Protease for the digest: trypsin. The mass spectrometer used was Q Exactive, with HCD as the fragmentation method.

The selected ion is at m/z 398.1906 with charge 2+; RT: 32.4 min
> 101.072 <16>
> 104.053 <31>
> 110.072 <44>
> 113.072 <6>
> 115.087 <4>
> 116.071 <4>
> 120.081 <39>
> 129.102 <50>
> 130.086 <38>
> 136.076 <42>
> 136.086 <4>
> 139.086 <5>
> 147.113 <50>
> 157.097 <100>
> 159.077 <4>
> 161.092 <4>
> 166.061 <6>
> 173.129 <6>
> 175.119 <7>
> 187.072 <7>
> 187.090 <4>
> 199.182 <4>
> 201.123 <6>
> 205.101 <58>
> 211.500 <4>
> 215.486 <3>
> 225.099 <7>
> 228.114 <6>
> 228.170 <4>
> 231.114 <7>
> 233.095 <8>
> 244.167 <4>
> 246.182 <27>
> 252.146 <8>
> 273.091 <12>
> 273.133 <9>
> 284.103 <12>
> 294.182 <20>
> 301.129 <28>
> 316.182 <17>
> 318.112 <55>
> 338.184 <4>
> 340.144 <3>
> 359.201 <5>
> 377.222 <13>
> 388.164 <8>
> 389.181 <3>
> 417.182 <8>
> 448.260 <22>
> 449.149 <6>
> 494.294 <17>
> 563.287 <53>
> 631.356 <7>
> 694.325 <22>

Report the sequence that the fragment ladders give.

With m/z 398.1906 and charge 2+, the precursor has a neutral mass of 794.367 Da.

The y ions, taken from the C-terminus, build up from water plus a proton (19.018):
y1 147.113: +128.095 = K
y2 246.182: +99.069 = V
y3 377.222: +131.040 = M
y4 448.260: +71.038 = A
y5 563.287: +115.027 = D
y6 694.325: +131.038 = M
Remainder from the last y ion to MH+: 101.05 = T

It matches TMDAMVK, which is 794.367 Da by calculation.

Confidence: very strong
Explained peaks: y1+ 147.113, y2+ 246.182, y3+ 377.222, y4+ 448.260, y5+ 563.287, y6+ 694.325, b2+ 233.095, y1-H2O+ 129.102, y1-NH3+ 130.086, y2-H2O+ 228.170, a2+ 205.101, parent-H2O++ 389.181, internal MDA 318.112, internal DAMV 417.182, imm M 104.053